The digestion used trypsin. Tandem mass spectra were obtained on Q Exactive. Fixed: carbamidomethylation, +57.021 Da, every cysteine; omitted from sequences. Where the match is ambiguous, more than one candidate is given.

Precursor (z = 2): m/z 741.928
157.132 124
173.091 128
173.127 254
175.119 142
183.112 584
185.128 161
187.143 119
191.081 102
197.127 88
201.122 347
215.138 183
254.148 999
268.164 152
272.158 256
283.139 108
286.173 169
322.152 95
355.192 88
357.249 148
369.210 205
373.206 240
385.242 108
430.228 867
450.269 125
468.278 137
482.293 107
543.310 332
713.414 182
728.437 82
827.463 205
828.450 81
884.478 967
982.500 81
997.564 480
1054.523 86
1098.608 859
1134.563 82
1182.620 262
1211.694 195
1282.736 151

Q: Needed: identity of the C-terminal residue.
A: Lysine (K).

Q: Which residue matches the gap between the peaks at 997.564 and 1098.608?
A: The gap is 101.044, which matches threonine (T), residue mass 101.048.

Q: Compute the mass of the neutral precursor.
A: By the relation M = (m/z − 1.00728) × 2, M is 1481.841 Da.

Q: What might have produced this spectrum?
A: VTALTLGNGLLGPEK
Estimated probability: 99%

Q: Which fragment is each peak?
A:
373.206: y3
430.228: y4
543.310: y5
713.414: y7
884.478: y9
997.564: y10
1098.608: y11
1211.694: y12
1282.736: y13
201.122: b2
272.158: b3
385.242: b4
827.463: b9
355.192: y3-H2O
183.112: b2-H2O
254.148: b3-H2O
468.278: b5-H2O
173.127: a2
357.249: a4
157.132: internal-AL-CO
173.091: internal-TA
185.128: internal-AL
187.143: internal-LT-CO
197.127: internal-LT-H2O
215.138: internal-LT
268.164: internal-LGP
286.173: internal-TAL

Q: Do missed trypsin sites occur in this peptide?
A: No, none.

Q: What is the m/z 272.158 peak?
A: mz=272.158; ion=b3; description=the first 3 residues (VTA), charge 1+